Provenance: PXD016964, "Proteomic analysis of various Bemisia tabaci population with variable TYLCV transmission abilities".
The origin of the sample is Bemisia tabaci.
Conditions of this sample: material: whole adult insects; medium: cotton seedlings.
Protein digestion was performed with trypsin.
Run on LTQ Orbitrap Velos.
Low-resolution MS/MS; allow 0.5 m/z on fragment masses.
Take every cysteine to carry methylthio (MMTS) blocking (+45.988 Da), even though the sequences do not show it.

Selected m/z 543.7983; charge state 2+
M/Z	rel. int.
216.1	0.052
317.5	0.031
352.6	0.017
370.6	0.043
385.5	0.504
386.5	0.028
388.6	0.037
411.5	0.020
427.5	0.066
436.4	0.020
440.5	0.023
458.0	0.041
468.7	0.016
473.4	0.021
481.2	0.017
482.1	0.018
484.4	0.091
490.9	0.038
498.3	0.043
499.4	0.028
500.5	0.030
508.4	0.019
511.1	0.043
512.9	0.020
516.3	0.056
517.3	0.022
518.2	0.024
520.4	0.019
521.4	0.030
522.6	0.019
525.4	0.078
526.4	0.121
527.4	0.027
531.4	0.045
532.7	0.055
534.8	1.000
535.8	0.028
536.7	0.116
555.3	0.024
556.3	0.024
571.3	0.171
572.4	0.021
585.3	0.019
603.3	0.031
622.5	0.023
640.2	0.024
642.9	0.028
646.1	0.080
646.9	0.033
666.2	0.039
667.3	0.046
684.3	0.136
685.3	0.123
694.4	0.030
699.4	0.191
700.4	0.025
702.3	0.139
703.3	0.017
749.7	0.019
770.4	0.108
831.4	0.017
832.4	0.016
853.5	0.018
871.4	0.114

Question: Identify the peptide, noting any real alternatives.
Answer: TNTAQSVPIR, probability 99%

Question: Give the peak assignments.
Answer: y4 (484.4) | y5 +S (571.3) | y6 +Q (699.4) | y7 +A (770.4) | y7++ (385.5) | y8 +T (871.4) | b2 +TN (216.1) | b5 +TAQ (516.3) | b6 +S (603.3) | b7 +V (702.3) | b5-H2O (498.3) | b6-H2O (585.3) | b7-H2O (684.3) | precursor-H2O++ (534.8) | b5 iso1 (517.3) | y5 iso1 (572.4) | y6 iso1 (700.4) | b7 iso1 (703.3)

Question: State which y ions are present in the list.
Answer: y4, y5, y6, y7 and y8.